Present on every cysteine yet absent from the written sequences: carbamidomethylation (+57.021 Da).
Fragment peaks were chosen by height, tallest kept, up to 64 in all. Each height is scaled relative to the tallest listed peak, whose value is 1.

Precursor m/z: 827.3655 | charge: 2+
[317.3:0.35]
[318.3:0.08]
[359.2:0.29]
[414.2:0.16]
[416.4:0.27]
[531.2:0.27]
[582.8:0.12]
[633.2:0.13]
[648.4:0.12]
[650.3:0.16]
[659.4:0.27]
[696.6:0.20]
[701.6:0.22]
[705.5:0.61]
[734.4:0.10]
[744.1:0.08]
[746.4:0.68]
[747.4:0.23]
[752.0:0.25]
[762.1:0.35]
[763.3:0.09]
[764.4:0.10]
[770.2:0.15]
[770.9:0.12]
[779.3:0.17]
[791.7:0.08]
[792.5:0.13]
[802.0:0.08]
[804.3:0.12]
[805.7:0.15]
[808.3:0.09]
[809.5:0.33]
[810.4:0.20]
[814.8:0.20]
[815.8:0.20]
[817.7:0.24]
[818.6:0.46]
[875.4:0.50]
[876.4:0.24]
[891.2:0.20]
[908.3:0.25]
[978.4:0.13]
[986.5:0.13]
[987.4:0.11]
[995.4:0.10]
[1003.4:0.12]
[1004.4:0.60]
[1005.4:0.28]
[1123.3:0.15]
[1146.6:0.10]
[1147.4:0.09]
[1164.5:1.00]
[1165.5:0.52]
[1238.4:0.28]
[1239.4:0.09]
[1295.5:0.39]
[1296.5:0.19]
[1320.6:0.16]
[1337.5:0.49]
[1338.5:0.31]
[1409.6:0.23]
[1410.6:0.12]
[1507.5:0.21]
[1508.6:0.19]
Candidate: MLNMCEESQDVGIK [very strong]
Modified residues: only the fixed ones; Formula: C66H112N18O25S3; Monoisotopic mass: 1652.7208 Da; Precursor neutral mass: 1652.716 Da
Explained peaks: 317.3 = y3, 359.2 = b3, 416.4 = y4, 531.2 = y5, 582.8 = y10(2+), 633.2 = b5-NH3, 648.4 = y11(2+), 650.3 = b5, 659.4 = y6, 705.5 = y12(2+), 746.4 = y7, 747.4 = y7+i, 762.1 = y13(2+), 779.3 = b6, 818.6 = parent-H2O(2+), 875.4 = y8, 876.4 = y8+i, 891.2 = b7-NH3, 908.3 = b7, 986.5 = y9-H2O, 995.4 = b8, 1004.4 = y9, 1005.4 = y9+i, 1123.3 = b9, 1164.5 = y10, 1165.5 = y10+i, 1238.4 = b10, 1239.4 = b10+i, 1295.5 = y11, 1296.5 = y11+i, 1337.5 = b11, 1338.5 = b11+i, 1409.6 = y12, 1410.6 = y12+i, 1507.5 = b13, 1508.6 = b13+i

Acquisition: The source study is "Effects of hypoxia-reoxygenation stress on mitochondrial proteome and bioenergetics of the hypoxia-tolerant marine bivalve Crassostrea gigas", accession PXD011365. Origin (species): Magallana gigas. Experimental condition: material: gill mitochondria; extract: phosphoprotein-enriched mitochondrial proteins. Enzyme used for proteolysis: trypsin. The fragment scans are low resolution (about ±0.5 m/z).